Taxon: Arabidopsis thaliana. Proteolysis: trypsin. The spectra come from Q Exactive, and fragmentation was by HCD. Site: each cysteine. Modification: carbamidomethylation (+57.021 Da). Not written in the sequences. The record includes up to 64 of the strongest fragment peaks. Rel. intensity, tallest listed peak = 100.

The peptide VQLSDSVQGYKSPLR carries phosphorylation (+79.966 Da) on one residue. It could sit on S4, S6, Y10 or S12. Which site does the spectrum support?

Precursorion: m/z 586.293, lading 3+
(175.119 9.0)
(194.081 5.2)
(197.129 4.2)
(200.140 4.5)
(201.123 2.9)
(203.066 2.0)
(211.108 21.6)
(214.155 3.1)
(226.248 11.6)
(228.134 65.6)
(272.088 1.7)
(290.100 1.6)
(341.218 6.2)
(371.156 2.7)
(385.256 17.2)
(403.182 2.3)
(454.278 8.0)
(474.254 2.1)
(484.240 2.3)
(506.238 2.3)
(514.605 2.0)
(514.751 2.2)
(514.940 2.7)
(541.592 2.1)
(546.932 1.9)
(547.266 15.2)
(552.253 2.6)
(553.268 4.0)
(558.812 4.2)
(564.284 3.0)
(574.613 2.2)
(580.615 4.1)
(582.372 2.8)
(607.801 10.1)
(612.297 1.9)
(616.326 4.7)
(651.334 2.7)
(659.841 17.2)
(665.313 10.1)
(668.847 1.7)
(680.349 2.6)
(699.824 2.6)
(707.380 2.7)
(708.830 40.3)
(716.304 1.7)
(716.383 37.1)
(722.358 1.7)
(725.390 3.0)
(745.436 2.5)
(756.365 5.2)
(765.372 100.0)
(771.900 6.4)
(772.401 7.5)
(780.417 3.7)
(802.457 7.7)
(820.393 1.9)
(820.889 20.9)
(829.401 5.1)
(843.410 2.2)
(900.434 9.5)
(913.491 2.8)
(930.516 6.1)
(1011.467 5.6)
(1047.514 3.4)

So it is S12: VQLSDSVQGYKS[+79.9663]PLR. The fragment evidence, y4 at 552.253 and y5 at 680.349, agrees with S12 but not with Y10. The site that agrees with y9++ at 564.284, y5 at 680.349 and y7 at 900.434 is S12 and not S6. y10++ at 607.801, y11++ at 665.313 and y7 at 900.434 will fit S12 but will not fit S4.

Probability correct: 0.99
Identified fragments: y1 175.119; a2 200.140; LS internal 201.123; SD internal 203.066; b2-NH3 211.108; b2 228.134; SDS-H2O internal 272.088; SDS internal 290.100; b3 341.218; y3 385.256; LSDS internal 403.182; y4-H3PO4 454.278; y8-NH3++ 506.238; y8++ 514.751; y4 552.253; y14+++ 553.268; y10-H3PO4++ 558.812; y9++ 564.284; prec-NH3+++ 580.615; y5-H3PO4 582.372; y10++ 607.801; b6-H2O 612.297; y11-H3PO4++ 616.326; y12-H3PO4++ 659.841; y11++ 665.313; y5 680.349; y12-H2O++ 699.824; y12++ 708.830; y13-H3PO4++ 716.383; y6-H3PO4 745.436; y13-H2O++ 756.365; y13++ 765.372; y14-H3PO4++ 780.417; y7-H3PO4 802.457; y14-H2O++ 820.393; y14-NH3++ 820.889; y14++ 829.401; y6 843.410; y7 900.434; y8-H3PO4 930.516; y8-NH3 1011.467